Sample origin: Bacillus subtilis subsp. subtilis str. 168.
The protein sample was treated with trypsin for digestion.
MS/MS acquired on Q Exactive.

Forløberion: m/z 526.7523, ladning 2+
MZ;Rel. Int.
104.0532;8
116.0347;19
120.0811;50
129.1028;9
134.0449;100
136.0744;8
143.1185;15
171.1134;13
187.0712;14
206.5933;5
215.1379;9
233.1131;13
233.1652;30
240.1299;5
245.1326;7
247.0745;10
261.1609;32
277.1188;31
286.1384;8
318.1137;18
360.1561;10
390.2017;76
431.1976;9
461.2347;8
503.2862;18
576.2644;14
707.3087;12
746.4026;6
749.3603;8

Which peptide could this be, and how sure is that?
#1 IFELMDAVD | 99%

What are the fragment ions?
134.0449 = y_1 | 390.2017 = b_3 | 120.0811 = imm. F | 261.1609 = b_2 | 277.1188 = internal FE | 233.1652 = a_2 | 116.0347 = y_1-H2O | 503.2862 = b_4 | 318.1137 = internal MDA | 143.1185 = internal AV-CO | 187.0712 = internal DA | 171.1134 = internal AV | 233.1131 = y_2 | 247.0745 = internal MD | 360.1561 = internal LMD | 431.1976 = internal LMDA | 749.3603 = b_6 | 286.1384 = y_3-H2O | 104.0532 = imm. M | 245.1326 = internal LM

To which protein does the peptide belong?
Elongation factor Tu (tuf, P33166), residues 190 to 198.

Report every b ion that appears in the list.
b2, b3, b4 and b6.

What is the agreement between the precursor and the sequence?
The calculated value is m/z 526.7521, and the resulting error is +0.4 ppm.

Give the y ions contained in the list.
y1 and y2.